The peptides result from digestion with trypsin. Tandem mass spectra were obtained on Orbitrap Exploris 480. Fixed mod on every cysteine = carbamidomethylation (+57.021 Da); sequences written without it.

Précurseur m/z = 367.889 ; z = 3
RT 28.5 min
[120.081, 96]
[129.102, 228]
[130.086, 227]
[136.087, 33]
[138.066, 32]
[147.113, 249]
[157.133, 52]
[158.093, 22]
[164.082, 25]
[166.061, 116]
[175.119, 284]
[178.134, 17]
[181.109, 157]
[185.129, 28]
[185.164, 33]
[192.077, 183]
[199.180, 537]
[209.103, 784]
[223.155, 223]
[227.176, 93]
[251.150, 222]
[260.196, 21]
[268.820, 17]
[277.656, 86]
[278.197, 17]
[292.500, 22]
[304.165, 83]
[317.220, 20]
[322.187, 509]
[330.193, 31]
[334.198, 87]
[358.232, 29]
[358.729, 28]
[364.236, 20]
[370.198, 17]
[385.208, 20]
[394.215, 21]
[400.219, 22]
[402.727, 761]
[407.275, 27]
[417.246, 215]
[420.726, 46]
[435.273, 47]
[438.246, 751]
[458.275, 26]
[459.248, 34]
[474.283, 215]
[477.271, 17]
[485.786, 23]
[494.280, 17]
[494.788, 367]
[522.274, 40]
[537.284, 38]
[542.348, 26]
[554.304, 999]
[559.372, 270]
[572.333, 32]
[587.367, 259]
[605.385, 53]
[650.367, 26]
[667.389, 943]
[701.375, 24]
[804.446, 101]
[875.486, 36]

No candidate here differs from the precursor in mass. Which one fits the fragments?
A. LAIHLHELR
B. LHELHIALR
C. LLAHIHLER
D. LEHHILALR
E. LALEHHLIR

C, sequence LLAHIHLER. b and y ions matched: 11 for A, 3 for B, 14 for C, 2 for D and 6 for E.

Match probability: 0.99
Identified fragments:
- internal LA-CO, 157.133
- y1-NH3, 158.093
- y1, 175.119
- internal AH-CO, 181.109
- internal LA, 185.129
- a2, 199.180
- internal AH, 209.103
- internal HI-CO, 223.155
- b2, 227.176
- internal HI, 251.150
- y6(3+), 268.820
- y4(2+), 277.656
- y7(3+), 292.500
- y2, 304.165
- internal LAH, 322.187
- y8(3+), 330.193
- y5(2+), 334.198
- internal IHL, 364.236
- y6-NH3(2+), 394.215
- y3-NH3, 400.219
- y6(2+), 402.727
- a4, 407.275
- y3, 417.246
- b4, 435.273
- y7(2+), 438.246
- internal AHIH, 459.248
- y8-H2O(2+), 485.786
- y8(2+), 494.788
- y4, 554.304
- y5-NH3, 650.367
- y5, 667.389
- y6, 804.446
- y7, 875.486